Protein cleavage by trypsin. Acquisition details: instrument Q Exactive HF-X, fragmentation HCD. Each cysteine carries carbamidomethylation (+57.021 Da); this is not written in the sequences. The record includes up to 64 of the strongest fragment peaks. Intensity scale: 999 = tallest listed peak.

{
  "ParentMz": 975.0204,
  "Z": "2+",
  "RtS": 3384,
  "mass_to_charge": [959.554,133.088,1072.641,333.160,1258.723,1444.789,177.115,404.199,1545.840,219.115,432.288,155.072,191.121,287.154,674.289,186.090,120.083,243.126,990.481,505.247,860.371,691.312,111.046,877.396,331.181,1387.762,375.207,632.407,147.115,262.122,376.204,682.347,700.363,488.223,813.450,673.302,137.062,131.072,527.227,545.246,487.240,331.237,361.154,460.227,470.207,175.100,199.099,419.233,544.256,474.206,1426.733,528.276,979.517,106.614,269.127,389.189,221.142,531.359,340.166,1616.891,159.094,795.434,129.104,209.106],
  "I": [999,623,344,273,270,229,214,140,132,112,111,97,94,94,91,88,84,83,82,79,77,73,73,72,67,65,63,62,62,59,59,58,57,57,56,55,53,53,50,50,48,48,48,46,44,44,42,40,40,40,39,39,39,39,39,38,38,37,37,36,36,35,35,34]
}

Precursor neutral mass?
Take the m/z, subtract 1.00728, multiply what remains by 2, and you get 1948.026 Da.

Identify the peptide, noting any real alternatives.
AFNATGEWLPTETVTAIK
Estimated confidence: secure

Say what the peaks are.
959.554 -> y9; 1072.641 -> y10; 333.160 -> b3; 1258.723 -> y11; 1444.789 -> y13; 404.199 -> b4; 1545.840 -> y14; 219.115 -> b2; 432.288 -> y4; 191.121 -> a2; 674.289 -> b7-NH3; 186.090 -> int NA; 120.083 -> immonium F; 990.481 -> b9; 505.247 -> b5; 860.371 -> b8-NH3; 691.312 -> b7; 877.396 -> b8; 1387.762 -> y12; 632.407 -> y6; 147.115 -> y1; 262.122 -> int FN; 376.204 -> a4; 488.223 -> b5-NH3; 673.302 -> b7-H2O; 545.246 -> b6-NH3; 487.240 -> b5-H2O; 331.237 -> y3; 544.256 -> b6-H2O; 474.206 -> int TGEW; 528.276 -> int PTETV; 531.359 -> y5; 159.094 -> immonium W; 129.104 -> y1-H2O

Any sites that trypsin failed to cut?
Missed cleavages: none.